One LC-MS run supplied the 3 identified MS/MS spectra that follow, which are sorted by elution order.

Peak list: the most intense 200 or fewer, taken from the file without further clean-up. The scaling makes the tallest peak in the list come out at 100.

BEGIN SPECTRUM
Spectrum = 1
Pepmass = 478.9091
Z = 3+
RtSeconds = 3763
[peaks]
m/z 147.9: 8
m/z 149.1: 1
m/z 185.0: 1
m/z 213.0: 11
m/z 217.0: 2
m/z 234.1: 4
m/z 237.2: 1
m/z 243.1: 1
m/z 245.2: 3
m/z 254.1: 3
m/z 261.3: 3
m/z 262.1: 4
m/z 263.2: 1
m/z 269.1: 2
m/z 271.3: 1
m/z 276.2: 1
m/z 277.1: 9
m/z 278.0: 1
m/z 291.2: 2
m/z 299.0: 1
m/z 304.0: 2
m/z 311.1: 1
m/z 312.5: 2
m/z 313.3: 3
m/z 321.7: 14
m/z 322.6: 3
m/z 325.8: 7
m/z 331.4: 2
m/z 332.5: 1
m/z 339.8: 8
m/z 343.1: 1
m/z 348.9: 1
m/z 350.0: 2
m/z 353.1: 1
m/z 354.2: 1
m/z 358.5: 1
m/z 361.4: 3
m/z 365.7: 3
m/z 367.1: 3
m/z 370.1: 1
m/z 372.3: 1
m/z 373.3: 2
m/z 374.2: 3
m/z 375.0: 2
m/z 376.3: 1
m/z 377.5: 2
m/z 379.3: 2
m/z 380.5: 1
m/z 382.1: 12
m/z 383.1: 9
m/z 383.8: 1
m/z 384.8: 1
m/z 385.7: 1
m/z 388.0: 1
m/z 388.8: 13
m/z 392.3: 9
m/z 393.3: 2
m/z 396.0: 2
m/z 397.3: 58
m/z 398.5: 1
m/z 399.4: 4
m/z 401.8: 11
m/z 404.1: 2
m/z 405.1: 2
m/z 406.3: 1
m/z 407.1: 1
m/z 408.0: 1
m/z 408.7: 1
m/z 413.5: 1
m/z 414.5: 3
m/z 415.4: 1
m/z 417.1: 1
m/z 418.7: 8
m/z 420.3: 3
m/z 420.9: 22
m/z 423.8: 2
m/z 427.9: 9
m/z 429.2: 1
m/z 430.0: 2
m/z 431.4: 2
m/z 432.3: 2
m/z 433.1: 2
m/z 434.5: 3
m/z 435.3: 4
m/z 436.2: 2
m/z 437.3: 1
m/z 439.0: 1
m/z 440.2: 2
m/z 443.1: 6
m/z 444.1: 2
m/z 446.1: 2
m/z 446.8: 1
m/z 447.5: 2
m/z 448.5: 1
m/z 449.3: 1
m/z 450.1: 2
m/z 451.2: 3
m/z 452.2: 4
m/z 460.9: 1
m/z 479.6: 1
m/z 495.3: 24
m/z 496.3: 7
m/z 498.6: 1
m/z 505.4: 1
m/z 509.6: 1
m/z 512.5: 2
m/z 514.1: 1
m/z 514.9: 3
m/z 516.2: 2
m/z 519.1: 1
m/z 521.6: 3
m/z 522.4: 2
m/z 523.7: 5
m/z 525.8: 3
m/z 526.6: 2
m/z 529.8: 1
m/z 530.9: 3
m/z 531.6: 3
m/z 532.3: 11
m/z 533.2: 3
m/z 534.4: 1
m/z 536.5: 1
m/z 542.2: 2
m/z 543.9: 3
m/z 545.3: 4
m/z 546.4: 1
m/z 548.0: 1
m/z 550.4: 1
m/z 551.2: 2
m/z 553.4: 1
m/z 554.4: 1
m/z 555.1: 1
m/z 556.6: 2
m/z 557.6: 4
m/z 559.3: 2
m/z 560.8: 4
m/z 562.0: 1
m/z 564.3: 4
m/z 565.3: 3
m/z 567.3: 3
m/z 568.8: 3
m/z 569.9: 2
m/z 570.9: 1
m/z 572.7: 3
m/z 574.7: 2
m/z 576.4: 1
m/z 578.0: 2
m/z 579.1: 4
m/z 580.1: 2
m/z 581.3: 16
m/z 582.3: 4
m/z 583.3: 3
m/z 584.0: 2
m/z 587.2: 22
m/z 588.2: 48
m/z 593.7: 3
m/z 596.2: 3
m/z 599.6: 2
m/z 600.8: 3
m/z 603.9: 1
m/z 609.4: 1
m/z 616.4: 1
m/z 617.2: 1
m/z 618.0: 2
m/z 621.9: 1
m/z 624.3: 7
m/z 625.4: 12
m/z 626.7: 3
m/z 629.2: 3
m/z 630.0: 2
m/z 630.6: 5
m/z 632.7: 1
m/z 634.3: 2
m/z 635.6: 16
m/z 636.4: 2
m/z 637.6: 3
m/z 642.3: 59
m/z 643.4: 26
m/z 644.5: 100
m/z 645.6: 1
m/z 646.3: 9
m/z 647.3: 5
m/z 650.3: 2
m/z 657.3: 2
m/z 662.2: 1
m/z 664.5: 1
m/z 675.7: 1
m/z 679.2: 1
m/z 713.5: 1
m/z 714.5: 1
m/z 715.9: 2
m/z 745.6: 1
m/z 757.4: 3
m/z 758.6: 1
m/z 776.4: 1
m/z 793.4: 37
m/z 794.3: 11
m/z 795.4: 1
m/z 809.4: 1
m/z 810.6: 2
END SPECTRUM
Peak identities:
mz,ion
147.9,y1 +E
545.3,y4 +RQI
642.3,y5 +P
321.7,y5++
757.4,y6 +D
427.9,y7++ +P
262.1,b2 +FN
581.3,b4 +RY
339.8,b5++ +P
793.4,b6 +D
397.3,b6++
588.2,b9++ +PRQ
392.3,b9+++ or y9+++
635.6,b10-H2O++ or y10-H2O++
644.5,y10++ or b10++
546.4,y4 13C
582.3,b4 13C
643.4,y5 13C
794.3,b6 13C
Rank 1: FNRYPDPRQIE [firm, 99%]
Formula: C64H95N19O19; Matched intensity: 45%

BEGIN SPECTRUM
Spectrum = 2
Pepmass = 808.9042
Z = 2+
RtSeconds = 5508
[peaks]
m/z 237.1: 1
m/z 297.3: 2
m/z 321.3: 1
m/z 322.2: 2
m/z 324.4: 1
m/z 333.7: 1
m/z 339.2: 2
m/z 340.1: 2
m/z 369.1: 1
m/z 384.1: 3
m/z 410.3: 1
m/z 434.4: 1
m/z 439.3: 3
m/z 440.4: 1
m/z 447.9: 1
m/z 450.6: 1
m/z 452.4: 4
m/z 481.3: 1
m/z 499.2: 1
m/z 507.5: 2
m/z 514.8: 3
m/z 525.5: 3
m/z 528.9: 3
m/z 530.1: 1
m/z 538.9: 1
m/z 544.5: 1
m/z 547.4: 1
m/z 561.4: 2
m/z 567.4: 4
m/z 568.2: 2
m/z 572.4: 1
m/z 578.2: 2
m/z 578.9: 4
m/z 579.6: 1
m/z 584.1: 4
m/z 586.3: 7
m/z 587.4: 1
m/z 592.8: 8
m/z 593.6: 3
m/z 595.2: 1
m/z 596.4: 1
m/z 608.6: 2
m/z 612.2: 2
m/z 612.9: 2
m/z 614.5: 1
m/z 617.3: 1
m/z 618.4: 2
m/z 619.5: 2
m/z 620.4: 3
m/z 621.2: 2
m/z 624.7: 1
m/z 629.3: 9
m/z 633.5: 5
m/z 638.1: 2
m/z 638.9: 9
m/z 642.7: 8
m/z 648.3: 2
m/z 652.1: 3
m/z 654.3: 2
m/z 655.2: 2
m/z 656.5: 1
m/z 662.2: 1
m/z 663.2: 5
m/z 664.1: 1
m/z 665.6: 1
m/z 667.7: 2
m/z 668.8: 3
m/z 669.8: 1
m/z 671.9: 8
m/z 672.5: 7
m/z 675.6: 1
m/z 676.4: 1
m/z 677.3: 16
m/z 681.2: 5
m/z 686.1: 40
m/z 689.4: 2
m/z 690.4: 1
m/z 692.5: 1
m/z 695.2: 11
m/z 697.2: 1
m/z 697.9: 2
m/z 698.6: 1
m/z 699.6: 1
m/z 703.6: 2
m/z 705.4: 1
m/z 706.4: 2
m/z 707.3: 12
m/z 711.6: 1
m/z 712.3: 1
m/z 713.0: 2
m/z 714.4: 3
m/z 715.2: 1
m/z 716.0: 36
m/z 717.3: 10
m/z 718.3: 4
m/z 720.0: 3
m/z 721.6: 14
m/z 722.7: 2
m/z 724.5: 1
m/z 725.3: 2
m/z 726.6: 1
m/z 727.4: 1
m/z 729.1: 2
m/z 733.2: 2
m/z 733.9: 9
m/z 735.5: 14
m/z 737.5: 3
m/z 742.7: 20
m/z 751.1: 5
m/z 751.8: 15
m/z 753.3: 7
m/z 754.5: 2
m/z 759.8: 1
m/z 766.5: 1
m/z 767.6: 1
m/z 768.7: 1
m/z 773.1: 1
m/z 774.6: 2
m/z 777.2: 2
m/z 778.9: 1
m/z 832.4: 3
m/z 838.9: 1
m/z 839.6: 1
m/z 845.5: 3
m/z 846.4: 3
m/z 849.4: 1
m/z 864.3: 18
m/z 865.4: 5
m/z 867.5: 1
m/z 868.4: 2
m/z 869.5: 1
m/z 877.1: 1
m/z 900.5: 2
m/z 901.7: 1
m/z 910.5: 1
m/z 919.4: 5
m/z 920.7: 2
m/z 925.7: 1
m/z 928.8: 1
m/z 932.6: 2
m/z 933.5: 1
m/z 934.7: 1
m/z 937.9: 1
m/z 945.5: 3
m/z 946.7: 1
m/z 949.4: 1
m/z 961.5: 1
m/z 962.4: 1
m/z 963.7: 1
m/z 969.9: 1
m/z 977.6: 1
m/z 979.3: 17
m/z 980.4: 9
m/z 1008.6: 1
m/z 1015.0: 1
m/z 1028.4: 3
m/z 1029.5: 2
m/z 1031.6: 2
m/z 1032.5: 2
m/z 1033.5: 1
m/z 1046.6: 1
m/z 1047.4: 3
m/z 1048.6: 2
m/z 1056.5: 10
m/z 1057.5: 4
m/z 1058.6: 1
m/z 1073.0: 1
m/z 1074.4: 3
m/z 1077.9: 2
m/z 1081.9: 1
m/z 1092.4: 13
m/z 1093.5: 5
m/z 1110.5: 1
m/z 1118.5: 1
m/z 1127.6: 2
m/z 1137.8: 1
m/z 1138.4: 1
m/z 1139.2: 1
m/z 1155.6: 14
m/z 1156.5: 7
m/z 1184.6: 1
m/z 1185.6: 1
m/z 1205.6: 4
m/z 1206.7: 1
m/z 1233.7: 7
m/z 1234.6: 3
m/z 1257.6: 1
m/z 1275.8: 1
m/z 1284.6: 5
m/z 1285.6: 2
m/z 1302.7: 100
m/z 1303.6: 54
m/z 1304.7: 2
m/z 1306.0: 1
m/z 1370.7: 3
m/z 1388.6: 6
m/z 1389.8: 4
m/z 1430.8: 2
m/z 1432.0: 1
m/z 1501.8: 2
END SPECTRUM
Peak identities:
mz,ion
384.1,y3 +HVE
586.3,y5 +SD
717.3,y6 +M
864.3,y7 +F
979.3,y8 +D
1092.4,y9 +I
1302.7,y11 +PI
716.0,y12++ +K
753.3,b7
900.5,b8 +F
1031.6,b9 +M
1233.7,b11 +SD
1370.7,b12 +H
686.1,b12++
846.4,y7-H2O
1074.4,y9-H2O
1284.6,y11-H2O
642.7,y11-H2O++
620.4,b6-H2O
735.5,b7-H2O or b13++
587.4,y5 13C
718.3,y6 13C
754.5,b7 13C
865.4,y7 13C
901.7,b8 13C
980.4,y8 13C
1032.5,b9 13C
1093.5,y9 13C
1234.6,b11 13C
1285.6,y11-H2O 13C
1303.6,y11 13C
Rank 1: SVKPIIDFMSDHVE [firm, 99%]
Formula: C72H113N17O23S; Matched intensity: 47%

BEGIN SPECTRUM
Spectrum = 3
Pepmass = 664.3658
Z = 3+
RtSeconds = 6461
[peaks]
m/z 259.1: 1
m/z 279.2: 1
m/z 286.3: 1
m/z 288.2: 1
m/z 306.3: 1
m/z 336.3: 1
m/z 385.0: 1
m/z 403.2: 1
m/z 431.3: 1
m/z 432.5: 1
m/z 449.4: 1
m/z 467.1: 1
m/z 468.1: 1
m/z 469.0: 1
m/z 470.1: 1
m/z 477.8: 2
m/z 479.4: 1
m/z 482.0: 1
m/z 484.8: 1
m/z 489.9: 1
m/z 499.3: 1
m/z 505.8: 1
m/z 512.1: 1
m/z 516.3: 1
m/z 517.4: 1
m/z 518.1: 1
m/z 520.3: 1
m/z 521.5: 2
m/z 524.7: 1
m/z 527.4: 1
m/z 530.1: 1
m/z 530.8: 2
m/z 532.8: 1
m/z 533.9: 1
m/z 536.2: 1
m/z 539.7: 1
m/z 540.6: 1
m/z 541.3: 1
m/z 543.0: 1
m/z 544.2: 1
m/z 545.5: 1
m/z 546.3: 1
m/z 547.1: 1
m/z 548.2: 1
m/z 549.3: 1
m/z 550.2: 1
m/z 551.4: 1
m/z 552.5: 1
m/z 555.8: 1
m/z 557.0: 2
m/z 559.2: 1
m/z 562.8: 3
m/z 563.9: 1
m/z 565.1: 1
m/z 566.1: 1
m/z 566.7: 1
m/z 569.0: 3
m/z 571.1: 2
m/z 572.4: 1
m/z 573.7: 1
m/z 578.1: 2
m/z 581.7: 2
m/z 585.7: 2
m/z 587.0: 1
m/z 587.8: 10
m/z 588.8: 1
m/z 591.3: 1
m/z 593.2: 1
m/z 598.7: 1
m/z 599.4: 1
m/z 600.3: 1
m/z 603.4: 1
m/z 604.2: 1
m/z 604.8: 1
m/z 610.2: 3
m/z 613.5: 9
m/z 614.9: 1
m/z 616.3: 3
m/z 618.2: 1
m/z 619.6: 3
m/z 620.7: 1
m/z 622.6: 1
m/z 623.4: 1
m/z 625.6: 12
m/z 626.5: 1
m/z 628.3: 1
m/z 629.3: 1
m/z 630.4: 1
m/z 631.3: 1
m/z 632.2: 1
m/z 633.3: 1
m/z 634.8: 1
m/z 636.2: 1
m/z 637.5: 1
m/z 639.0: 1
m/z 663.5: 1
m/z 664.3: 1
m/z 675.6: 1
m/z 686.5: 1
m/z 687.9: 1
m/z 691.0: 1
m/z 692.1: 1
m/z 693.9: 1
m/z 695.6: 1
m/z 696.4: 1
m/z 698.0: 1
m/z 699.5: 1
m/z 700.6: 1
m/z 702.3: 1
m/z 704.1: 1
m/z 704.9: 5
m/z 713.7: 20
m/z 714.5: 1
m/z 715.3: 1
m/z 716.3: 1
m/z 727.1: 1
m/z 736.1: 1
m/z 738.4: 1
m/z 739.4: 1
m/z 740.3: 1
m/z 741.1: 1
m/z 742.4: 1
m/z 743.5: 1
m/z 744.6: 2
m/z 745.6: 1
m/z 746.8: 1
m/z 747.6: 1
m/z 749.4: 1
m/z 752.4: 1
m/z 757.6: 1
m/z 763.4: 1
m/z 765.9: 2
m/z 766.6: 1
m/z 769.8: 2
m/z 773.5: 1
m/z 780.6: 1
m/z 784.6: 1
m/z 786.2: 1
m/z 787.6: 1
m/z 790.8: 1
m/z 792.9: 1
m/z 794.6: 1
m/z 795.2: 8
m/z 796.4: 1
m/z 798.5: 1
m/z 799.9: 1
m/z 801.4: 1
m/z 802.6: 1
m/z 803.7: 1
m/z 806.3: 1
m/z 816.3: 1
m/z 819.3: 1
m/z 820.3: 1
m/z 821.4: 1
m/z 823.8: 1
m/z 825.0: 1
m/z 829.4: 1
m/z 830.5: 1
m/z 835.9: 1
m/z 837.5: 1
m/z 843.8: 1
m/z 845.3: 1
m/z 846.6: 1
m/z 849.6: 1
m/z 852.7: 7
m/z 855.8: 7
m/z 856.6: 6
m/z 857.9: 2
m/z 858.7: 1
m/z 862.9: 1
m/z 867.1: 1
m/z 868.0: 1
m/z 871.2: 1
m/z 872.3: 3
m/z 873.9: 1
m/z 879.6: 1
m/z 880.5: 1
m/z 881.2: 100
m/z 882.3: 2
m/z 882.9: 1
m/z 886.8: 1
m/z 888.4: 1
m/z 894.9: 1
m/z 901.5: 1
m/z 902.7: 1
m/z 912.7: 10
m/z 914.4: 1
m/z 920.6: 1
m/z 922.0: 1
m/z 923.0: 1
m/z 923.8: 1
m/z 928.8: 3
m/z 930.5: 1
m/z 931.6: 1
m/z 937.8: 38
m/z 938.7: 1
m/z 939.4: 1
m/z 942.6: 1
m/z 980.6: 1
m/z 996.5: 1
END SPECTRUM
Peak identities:
mz,ion
613.5,b12++
713.7,b14++ +SL
795.2,b15++ +Y
852.7,b16++ +D
881.2,b17++ +G
587.8,b17+++
937.8,b18++ +L
625.6,b18+++
Rank 1: GSKRDPTIVSALSLYDGLV [firm, 99%]
Formula: C88H147N23O29; Matched intensity: 53%

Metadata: The sample was obtained from Schizosaccharomyces pombe OY26. Sample details: strain: oy26; material: whole cell lysate; extract: in-gel digest with GluC. Proteolysis: Glu-C. Fragment spectra were generated by CID and measured on LTQ Orbitrap Elite. Expect fragment mass errors of up to 0.5 m/z.